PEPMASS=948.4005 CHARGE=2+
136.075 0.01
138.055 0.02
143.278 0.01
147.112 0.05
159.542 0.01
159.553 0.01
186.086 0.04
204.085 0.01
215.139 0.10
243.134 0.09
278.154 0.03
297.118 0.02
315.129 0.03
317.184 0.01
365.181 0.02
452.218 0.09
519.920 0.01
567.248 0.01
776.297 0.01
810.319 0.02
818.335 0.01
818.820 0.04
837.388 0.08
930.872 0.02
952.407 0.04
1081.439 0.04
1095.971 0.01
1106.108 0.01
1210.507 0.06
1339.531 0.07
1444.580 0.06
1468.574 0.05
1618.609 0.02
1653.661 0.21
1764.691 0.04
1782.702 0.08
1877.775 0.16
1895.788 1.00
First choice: LEGQEEEEDNRDSSMK, secure, 99%
Chemical formula: C73H118N22O35S
Calculated monoisotopic mass: 1894.7851 Da
Error: +0.7 ppm
Backbone bonds with an ion: 13 of 15
From protein: Chromogranin-A (CHGA, P10645)
Protein positions: 358-373
Protein's organism: Homo sapiens
Neutral mass: 1894.786 Da
Residues whose order the peaks leave open: G3-Q4, N10-R11
Explained peaks:
m/z 147.112: y1
m/z 186.086: GQ internal
m/z 215.139: a2
m/z 243.134: b2
m/z 278.154: y2
m/z 297.118: EGQ-H2O internal
m/z 315.129: EGQ internal
m/z 365.181: y3
m/z 452.218: y4
m/z 567.248: y5
m/z 818.335: y14-H2O++
m/z 818.820: y14-NH3++
m/z 837.388: y7
m/z 952.407: y8
m/z 1081.439: y9
m/z 1210.507: y10
m/z 1339.531: y11
m/z 1444.580: b12
m/z 1468.574: y12
m/z 1653.661: y14
m/z 1764.691: y15-H2O
m/z 1782.702: y15
m/z 1895.788: p

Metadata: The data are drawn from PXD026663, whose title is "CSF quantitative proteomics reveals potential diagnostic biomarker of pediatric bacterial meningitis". The specimen is from Homo sapiens. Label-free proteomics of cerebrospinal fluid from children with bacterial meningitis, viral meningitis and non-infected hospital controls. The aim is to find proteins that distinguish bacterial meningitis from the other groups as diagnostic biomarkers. Conditions of this sample: material: cerebrospinal fluid. Proteins were cut into peptides with trypsin. These spectra were measured on Q Exactive. Multiply charged fragments may be listed at their singly charged m/z, since the data were charge-deconvoluted.